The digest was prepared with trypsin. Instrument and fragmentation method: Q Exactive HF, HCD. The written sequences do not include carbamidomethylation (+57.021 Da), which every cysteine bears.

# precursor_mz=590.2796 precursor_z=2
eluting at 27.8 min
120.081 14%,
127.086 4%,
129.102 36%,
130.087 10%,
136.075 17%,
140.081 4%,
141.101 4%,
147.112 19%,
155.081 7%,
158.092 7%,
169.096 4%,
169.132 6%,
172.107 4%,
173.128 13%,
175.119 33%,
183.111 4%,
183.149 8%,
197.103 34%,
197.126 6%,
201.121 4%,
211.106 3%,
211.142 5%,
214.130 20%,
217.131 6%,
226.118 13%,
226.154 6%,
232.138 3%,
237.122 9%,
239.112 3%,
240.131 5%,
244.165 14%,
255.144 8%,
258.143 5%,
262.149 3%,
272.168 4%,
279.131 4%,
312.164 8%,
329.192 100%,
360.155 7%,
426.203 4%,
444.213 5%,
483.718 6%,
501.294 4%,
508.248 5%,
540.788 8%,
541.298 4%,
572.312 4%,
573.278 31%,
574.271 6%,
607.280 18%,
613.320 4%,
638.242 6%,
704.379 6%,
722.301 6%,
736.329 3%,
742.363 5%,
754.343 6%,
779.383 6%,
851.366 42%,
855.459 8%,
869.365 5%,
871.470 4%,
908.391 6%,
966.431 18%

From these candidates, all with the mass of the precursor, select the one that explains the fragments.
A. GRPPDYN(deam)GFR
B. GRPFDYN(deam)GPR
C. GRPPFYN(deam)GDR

GRPFDYN(deam)GPR, labeled B. Tally of matched b and y ions: 5 for A, 14 for B and 5 for C.

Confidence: high
Peak annotations: Imm-F 120.08, int GP-CO 127.09, Imm-Y 136.08, int GP 155.08, y1-NH3 158.09, y1 175.12, b2-NH3 197.10, b2 214.13, y2-NH3 255.14, y2 272.17, y3-NH3 312.16, y3 329.19, b6-NH3++ 360.16, y4 444.21, y8++ 483.72, b5 573.28, y5 607.28, int PFDYN(deam) 638.24, y6 722.30, b6 736.33, b7 851.37, y7 869.37, b8 908.39, y8 966.43